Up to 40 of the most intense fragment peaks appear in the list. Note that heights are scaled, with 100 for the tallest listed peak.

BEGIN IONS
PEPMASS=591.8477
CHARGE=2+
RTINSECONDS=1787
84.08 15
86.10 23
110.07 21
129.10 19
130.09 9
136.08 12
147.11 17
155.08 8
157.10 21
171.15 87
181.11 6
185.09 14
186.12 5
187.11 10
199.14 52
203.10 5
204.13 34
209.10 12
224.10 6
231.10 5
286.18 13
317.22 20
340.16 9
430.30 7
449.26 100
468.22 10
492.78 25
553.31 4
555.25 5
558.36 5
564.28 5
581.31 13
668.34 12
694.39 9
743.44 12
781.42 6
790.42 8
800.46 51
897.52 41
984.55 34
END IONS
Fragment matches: 147.11 [y1], 204.13 [y2], 317.22 [y3], 430.30 [y4], 558.36 [y5], 743.44 [y7], 800.46 [y8], 897.52 [y9], 449.26 [y9++], 984.55 [y10], 492.78 [y10++], 199.14 [b2], 286.18 [b3], 129.10 [y1-H2O], 130.09 [y1-NH3], 186.12 [y2-H2O], 187.11 [y2-NH3], 171.15 [a2], 155.08 [int PG], 157.10 [int SP-CO], 185.09 [int SP], 340.16 [int PGGQ], 468.22 [int PGGQQ], 581.31 [int PGGQQI], 84.08 [imm. K-NH3], 86.10 [imm. L/I]
Ranked matches:
#1 VVSPGGQQILGK	0.99
Modified residues: none | Chemical formula: C52H91N15O16 | Monoisotopic mass: 1181.6768 Da | Intensity explained: 85% | Bond coverage: 9 of 11 | Measured neutral mass: 1181.681 Da | Stretches of unproven order: G6-Q7

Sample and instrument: organism=Fusarium graminearum. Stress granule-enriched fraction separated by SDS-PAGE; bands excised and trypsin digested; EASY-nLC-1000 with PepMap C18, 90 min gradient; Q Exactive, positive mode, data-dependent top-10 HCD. The sample: extract: stress granule-enriched fraction. The digest was prepared with trypsin. Instrument for these spectra: Q Exactive.